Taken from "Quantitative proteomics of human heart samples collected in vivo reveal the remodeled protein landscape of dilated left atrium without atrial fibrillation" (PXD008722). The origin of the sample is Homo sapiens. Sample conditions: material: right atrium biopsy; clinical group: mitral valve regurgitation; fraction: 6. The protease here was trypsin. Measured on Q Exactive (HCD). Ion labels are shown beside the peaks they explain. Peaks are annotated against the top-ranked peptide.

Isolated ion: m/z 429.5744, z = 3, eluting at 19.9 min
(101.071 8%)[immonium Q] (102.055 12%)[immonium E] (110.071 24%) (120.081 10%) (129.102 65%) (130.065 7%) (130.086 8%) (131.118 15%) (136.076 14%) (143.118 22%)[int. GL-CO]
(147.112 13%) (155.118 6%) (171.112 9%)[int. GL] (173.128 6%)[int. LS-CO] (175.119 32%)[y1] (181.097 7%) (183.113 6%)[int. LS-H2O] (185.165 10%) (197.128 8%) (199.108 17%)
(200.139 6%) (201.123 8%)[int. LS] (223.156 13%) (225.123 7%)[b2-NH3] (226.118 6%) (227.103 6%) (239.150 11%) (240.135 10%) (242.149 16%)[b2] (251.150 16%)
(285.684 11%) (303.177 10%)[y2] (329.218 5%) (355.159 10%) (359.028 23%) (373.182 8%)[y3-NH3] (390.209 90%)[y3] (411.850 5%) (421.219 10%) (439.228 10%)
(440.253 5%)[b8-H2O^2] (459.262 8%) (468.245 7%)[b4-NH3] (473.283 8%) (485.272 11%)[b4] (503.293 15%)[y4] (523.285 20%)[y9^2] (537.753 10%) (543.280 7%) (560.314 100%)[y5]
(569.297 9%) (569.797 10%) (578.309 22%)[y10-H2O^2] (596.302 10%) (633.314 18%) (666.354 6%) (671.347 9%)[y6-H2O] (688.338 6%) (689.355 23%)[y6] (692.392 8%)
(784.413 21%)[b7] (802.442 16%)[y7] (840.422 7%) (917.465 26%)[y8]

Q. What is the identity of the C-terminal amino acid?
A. R, arginine.

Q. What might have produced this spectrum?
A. LQKDLEGLSQR
How sure: 99%

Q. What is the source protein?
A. Myosin-9 (MYH9, P35579), residues 1390 to 1400.